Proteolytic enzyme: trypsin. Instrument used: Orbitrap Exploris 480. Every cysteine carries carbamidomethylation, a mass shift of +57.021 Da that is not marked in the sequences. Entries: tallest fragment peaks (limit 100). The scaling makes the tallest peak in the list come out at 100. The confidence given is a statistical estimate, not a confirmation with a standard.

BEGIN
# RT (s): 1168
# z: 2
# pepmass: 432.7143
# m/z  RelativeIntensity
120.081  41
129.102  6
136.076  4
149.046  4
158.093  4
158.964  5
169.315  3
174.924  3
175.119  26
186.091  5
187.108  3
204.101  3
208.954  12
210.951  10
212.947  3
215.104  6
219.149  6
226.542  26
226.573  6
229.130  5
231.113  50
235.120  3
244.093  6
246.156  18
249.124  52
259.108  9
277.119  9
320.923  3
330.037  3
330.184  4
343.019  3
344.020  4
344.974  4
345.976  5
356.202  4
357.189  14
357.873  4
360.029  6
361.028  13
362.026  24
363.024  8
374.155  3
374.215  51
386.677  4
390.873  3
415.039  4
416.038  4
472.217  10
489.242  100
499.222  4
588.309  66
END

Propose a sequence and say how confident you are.
EFVDQAR - 0.99

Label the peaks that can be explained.
y(4)+ = 489.242, y(5)+ = 588.309, a(2)+ = 249.124, y(3)+ = 374.215, F immonium = 120.081, y(1)+ = 175.119, y(2)+ = 246.156, y(3)-NH3+ = 357.189, y(4)-NH3+ = 472.217, b(2)-H2O+ = 259.108, b(2)+ = 277.119, internal VD = 215.104, internal DQ = 244.093, y(2)-NH3+ = 229.130, y(3)-H2O+ = 356.202, y(1)-NH3+ = 158.093, internal VD-CO = 187.108

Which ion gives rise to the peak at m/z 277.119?
The signal at m/z 277.119 is annotated b(2)+: the first 2 residues (EF), charge 1+.